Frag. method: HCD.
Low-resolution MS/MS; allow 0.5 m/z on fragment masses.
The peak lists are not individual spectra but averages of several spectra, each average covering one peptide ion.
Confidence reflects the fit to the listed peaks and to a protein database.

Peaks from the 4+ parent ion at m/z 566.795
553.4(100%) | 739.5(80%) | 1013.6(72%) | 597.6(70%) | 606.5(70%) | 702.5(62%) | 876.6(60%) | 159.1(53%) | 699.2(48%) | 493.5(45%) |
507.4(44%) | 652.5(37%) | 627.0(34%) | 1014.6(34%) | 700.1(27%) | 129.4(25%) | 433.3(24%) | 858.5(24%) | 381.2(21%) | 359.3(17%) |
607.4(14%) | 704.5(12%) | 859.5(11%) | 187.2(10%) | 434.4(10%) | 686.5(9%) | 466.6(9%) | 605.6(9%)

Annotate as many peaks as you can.
y3 +VIK = 359.3; y5 +GH = 553.4; y6 +V = 652.5; y7 +S = 739.5; b3 +LRY = 433.3; b6 +PGD = 702.5; b8 +SS = 876.6; b9 +H = 1013.6; b9++ = 507.4; b11++ +PT = 606.5; b12++ +W = 699.2; b8-H2O = 858.5; b11-H2O++ = 597.6; immonium W = 159.1; b8-H2O isotope = 859.5; b9 isotope = 1014.6

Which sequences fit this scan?
LRYPGDSSHPTWQSVGHVIK (high, 99%)

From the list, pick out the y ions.
y3, y5, y6 and y7.

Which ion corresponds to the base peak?
The identity of the m/z 553.4 peak is y5: the last 5 residues (GHVIK), charge 1+.